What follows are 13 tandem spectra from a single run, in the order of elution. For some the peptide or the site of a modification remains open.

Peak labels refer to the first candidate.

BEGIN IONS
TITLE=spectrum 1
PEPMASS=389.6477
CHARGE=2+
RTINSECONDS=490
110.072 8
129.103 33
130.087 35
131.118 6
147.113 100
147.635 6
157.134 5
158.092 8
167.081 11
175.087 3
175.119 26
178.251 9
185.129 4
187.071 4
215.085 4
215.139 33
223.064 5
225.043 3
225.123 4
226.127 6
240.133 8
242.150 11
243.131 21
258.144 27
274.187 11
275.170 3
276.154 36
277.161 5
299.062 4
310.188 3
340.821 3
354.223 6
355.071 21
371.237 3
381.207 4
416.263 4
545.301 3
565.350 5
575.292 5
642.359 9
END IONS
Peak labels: none made
Top candidate: unassigned
Precursor neutral mass: 777.281 Da

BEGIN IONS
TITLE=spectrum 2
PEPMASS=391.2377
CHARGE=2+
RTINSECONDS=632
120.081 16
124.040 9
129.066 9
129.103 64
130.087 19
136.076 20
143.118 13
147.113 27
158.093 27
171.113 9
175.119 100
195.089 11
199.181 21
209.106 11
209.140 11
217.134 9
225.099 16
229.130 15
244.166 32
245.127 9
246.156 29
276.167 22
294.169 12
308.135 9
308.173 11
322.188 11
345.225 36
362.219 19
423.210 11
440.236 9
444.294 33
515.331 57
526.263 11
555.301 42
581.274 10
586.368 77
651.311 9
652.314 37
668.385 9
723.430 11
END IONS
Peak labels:
y1 175.119
y5 555.301
y6 668.385
y1-NH3 158.093
y2-H2O 294.169
a2 199.181
Top candidate: IIAATHR [0.55]
Precursor neutral mass: 780.461 Da
Apparently also in the isolation window: GGM(ox)TSHAAVVAR, 3+, precursor 391.53. Ions: y2 246.156, y3 345.225, y4 444.294, y5 515.331, y6 586.368, y7 723.430

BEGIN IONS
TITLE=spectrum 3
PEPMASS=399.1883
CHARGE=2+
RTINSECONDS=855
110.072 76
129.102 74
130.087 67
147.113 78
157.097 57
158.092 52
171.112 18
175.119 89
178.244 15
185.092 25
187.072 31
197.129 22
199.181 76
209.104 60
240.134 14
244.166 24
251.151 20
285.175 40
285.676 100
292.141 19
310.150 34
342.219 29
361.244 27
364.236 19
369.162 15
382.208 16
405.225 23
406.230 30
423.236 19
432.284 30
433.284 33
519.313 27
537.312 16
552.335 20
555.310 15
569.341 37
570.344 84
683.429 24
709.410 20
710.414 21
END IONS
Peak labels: none made
Top candidate: unknown
Precursor neutral mass: 796.362 Da

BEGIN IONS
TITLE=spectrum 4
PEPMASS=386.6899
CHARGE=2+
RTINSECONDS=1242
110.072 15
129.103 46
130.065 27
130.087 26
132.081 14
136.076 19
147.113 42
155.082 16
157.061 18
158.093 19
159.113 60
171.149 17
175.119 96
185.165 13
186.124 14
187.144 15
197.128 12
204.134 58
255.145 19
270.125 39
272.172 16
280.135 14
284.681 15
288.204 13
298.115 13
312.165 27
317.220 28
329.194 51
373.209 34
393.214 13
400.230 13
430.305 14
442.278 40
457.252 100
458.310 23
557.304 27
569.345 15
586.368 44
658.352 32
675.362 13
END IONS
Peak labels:
y1 175.119
y2 272.172
y3 329.194
y4 400.230
y5 457.252
y1-NH3 158.093
y2-NH3 255.145
y3-NH3 312.165
b2-H2O 298.115
Top candidate: EWGAGPR [0.95]
PTMs: none
Explained intensity: 31%
Precursor neutral mass: 771.365 Da
Residues whose order the peaks leave open: E1-W2

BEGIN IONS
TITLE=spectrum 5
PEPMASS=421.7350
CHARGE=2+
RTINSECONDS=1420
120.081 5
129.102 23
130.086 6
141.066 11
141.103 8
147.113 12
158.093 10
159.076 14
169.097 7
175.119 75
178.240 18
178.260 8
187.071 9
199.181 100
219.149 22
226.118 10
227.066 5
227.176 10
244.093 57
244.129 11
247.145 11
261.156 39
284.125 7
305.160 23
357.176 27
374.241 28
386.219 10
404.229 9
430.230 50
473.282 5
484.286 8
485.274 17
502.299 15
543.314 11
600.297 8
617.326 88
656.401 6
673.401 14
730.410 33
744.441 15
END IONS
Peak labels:
y1 147.113
y4 430.230
y5 543.314
y6 656.401
b2 187.071
y1-H2O 129.102
y1-NH3 130.086
a2 159.076
Top candidate: GEILPGEK [0.80]
Precursor neutral mass: 841.455 Da
Apparently also in the isolation window: LIDQLNK, 2+, precursor 422.25. Ions: b2 227.176, y2 261.156, y3 374.241, y4 502.299, y5 617.326, y6 730.410

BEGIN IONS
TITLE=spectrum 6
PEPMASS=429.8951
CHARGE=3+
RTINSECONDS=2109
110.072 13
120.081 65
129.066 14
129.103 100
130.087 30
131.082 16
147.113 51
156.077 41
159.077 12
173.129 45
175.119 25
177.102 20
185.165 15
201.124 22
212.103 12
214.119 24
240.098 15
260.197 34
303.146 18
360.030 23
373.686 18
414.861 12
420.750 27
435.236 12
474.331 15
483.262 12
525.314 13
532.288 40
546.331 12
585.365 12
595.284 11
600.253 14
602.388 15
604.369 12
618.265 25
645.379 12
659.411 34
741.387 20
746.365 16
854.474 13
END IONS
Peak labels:
y1 147.113
y2 260.197
y4 525.314
y6 741.387
y7 854.474
b2 159.077
y1-H2O 129.103
y1-NH3 130.087
a2 131.082
immonium H 110.072
immonium F 120.081
Top candidate: TGFQITDHQLK [0.95]
PTMs: none
Explained intensity: 39%
Precursor neutral mass: 1286.663 Da
Residues whose order the peaks leave open: T1-G2, F3-Q4, T6-D7, H8-Q9

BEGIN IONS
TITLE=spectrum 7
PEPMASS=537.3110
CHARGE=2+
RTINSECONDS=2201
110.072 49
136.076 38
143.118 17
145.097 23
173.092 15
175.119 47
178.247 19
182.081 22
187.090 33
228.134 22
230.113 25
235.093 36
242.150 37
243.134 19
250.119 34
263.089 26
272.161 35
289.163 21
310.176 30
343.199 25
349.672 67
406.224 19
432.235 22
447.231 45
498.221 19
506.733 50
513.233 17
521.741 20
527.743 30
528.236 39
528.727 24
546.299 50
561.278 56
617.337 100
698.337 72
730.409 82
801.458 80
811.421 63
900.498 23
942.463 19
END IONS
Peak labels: none made
Top candidate: none found
Precursor neutral mass: 1072.607 Da
Some peaks fit a peptide that may have been co-isolated: TGIALAVGSQR, 2+, precursor 536.81. Ions: y1 175.119, b3 272.161, b4 343.199, y4 447.231, y5 546.299, y6 617.337, y8 801.458

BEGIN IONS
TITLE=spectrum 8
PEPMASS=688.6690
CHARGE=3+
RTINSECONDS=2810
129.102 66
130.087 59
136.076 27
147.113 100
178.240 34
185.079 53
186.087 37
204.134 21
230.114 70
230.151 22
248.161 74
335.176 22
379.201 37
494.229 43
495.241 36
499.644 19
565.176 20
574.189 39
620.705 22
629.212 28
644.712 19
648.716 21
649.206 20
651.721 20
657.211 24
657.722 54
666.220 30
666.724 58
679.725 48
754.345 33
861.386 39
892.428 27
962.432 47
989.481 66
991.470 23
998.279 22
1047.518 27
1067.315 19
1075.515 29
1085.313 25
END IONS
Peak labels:
y1 147.113
y8 892.428
y9 989.481
y9^2+ 495.241
b8 861.386
b9 962.432
b10 1075.515
y1-H2O 129.102
y1-NH3 130.087
a10 1047.518
immonium Y 136.076
Top candidate: SGQYRPGDTLPSEAELSEK [0.90]
PTMs: none
Explained intensity: 35%
Precursor neutral mass: 2062.985 Da
Residues whose order the peaks leave open: S1-D8, S12-E18

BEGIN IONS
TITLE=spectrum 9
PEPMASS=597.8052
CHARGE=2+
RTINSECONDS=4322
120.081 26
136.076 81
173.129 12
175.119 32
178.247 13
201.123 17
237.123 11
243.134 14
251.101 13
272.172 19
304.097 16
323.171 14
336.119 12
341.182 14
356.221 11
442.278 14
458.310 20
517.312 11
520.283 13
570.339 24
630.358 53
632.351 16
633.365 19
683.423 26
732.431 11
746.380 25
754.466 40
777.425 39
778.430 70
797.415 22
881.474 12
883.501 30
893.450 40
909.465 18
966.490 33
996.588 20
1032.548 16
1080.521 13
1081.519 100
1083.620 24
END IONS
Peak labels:
y1 175.119
y5 517.312
y7 746.380
y8 893.450
immonium F 120.081
Top candidate: TSIFNDLTGAR [0.60]
Precursor neutral mass: 1193.596 Da

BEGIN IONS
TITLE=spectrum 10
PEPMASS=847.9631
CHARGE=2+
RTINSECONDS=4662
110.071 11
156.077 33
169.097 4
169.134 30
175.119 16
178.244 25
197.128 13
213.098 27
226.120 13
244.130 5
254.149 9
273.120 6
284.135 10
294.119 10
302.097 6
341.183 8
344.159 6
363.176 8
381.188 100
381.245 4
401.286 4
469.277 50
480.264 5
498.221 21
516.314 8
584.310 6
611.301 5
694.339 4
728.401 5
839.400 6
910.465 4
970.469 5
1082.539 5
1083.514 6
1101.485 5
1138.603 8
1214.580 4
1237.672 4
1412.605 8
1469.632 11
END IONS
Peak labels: none made
Top candidate: no reliable match
Precursor neutral mass: 1693.912 Da

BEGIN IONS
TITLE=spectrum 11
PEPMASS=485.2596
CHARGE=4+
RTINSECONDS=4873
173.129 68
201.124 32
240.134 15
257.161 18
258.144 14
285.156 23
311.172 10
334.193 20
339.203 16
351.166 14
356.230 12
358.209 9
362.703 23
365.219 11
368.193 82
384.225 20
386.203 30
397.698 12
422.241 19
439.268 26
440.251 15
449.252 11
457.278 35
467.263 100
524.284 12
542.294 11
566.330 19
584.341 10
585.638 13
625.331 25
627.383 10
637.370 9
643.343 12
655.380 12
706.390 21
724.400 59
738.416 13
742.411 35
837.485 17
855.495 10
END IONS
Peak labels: none made
Top candidate: not identified
Precursor neutral mass: 1937.009 Da

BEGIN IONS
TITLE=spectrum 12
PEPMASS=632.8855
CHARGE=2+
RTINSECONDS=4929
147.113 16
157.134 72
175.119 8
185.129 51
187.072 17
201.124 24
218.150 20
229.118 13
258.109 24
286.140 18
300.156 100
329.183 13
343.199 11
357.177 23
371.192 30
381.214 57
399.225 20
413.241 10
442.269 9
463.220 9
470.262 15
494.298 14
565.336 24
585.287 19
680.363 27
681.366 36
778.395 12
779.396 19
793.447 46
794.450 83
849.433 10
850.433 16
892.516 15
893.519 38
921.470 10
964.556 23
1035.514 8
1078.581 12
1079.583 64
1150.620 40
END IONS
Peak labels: none made
Top candidate: unidentified
Precursor neutral mass: 1263.756 Da
Some peaks fit a peptide that may have been co-isolated: IADAVLDAIYAK, 2+, precursor 631.85. Ions: y1 147.113, b2 185.129, y2 218.150, b3 300.156, b4 371.192, y3 381.214, b5 470.262, y4 494.298, y5 565.336, y6 680.363, y7 793.447, y8 892.516, y10 1078.581

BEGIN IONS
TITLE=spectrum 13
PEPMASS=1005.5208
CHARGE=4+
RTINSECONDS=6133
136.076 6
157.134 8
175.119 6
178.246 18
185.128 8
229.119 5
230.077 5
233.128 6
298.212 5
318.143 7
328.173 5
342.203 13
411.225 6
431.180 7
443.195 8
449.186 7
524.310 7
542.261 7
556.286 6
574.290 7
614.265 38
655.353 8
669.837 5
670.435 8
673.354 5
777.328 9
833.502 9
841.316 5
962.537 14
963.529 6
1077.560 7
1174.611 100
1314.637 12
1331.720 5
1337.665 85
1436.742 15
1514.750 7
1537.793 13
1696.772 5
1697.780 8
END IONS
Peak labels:
y1 175.119
y12 1314.637
y14 1514.750
y22-H2O^2+ 1174.611
int. GDG 230.077
immonium Y 136.076
Top candidate: VGYILMQGTRVANYSVTRLGEPVSLGDGLEVTFTGYR [0.60]
Precursor neutral mass: 4018.054 Da
Apparently also in the isolation window: LDLMTVYPDEYPVTVVR, 2+, precursor 1005.52. Ions: b2 229.119, b3 342.203, b5 574.290, b6 673.354, y9 1077.560, y11 1337.665, y12 1436.742, y13 1537.793

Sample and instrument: The sample was sourced from Moorella thermoacetica ATCC 39073. Proteins were proteolysed with trypsin. For these measurements the instrument was Orbitrap Fusion Lumos and fragmentation was done by HCD.